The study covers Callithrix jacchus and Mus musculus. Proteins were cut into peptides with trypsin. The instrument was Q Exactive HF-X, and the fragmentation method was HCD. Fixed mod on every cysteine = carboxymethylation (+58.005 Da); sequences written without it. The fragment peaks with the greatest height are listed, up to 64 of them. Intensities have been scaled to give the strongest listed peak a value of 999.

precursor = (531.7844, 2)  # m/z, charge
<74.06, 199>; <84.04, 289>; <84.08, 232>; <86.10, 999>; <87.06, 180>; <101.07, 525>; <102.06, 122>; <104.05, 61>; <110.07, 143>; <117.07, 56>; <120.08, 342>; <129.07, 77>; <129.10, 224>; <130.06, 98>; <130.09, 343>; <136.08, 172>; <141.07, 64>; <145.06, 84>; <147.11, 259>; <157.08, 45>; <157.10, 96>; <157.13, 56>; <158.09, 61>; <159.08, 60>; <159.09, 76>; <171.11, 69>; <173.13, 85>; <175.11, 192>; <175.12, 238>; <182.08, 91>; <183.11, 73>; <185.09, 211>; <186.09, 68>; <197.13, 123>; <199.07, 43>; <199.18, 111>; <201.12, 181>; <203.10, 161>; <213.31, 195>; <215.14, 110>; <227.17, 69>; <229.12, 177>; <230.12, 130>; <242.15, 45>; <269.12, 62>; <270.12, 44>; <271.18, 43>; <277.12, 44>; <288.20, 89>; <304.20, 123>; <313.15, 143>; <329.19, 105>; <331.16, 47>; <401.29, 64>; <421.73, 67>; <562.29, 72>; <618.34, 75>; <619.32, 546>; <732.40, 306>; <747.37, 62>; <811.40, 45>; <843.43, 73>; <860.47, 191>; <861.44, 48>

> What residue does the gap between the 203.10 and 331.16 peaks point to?
Taking the difference yields 128.06, in agreement with glutamine (Q), residue mass 128.06.

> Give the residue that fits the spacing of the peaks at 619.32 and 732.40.
Delta = 113.08; match: leucine or isoleucine (L/I) (residue mass 113.08).

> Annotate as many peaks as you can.
  175.12 y1
  288.20 y2
  401.29 y3
  619.32 y5
  732.40 y6
  860.47 y7
  203.10 b2
  331.16 b3
  158.09 y1-NH3
  271.18 y2-NH3
  843.43 y7-NH3
  185.09 b2-H2O
  313.15 b3-H2O
  74.06 a1
  175.11 a2
  84.04 immonium Q-NH3
  86.10 immonium L/I
  101.07 immonium Q

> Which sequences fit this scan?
{"TTQIGCLLR": "99%"}

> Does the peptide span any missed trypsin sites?
There are none.

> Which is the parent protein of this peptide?
AP-2 complex subunit alpha-2 (Ap2a2, P17427, Mus musculus), residues 897 to 905; the same sequence is also encoded elsewhere (other genes: 2).

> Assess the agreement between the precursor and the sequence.
Theory gives m/z 531.7842; the error is then +0.3 ppm.